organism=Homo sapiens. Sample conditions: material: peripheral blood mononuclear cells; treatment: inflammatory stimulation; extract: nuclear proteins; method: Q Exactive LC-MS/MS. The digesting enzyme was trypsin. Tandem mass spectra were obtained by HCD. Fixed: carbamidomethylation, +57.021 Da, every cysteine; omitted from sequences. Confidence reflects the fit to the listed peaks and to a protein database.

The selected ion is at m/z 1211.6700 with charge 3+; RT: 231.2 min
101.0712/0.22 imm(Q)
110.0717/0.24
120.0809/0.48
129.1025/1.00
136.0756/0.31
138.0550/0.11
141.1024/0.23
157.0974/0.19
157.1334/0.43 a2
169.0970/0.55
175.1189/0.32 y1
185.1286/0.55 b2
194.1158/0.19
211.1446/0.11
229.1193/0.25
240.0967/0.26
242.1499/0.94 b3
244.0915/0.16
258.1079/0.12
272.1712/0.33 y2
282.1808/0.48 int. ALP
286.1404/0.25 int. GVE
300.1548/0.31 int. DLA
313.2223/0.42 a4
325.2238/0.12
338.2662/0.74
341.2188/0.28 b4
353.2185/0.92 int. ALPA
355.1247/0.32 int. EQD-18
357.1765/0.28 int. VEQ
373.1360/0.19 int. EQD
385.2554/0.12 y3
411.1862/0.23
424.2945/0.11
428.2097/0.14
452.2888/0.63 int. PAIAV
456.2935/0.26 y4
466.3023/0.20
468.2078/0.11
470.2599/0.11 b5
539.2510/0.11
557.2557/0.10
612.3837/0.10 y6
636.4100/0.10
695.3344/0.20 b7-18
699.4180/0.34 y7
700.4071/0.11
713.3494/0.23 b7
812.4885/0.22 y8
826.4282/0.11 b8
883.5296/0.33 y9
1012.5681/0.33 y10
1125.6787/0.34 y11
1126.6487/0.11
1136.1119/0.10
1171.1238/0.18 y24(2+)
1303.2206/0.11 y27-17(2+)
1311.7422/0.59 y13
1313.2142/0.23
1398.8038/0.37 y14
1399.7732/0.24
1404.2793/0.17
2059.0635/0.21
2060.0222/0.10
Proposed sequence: ALGVEQDLALPAIAVIGDQSSGKSSVLEALSGVALPR via the M+1 peak (50%); else ALGVEQDLALPAIAVIGDQ[+0.9840]SSGKSSVLEALSGVALPR (40%)
The extra dalton could be deamidation or an isotope peak.
Precursor neutral mass: 3631.988 Da (M+1 peak)